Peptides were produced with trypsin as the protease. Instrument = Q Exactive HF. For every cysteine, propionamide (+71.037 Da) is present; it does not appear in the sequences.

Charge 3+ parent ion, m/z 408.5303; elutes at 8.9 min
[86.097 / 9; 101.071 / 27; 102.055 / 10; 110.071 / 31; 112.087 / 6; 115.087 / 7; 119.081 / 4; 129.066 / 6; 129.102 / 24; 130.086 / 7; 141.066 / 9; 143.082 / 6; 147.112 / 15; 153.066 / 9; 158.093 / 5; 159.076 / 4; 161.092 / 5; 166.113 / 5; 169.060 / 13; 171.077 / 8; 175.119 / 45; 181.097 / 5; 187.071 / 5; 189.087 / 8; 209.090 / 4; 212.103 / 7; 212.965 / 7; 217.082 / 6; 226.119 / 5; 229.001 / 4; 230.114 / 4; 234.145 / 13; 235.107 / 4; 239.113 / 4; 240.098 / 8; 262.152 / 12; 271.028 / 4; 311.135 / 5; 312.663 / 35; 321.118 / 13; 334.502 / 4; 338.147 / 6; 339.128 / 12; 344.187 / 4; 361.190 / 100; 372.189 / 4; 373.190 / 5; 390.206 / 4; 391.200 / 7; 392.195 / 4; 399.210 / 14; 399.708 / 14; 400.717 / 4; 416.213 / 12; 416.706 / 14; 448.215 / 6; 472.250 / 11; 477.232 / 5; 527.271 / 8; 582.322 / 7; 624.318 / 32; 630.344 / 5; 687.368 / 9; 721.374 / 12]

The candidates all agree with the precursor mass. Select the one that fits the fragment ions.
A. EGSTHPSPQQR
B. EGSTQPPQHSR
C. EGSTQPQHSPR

B

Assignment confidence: 0.99
Annotated peaks: y1 175.119; y2 262.152; y3 399.210; y4 527.271; y5 624.318; y5++ 312.663; y6 721.374; y6++ 361.190; b2 187.071; y1-NH3 158.093; y7-H2O++ 416.213; y7-NH3++ 416.706; b2-H2O 169.060; a1 102.055; a2 159.076; int ST-CO 161.092; int ST-H2O 171.077; int ST 189.087; int TQ-H2O 212.103; int QP 226.119; int TQ 230.114; immonium Q 101.071; immonium H 110.071; immonium R-NH3 112.087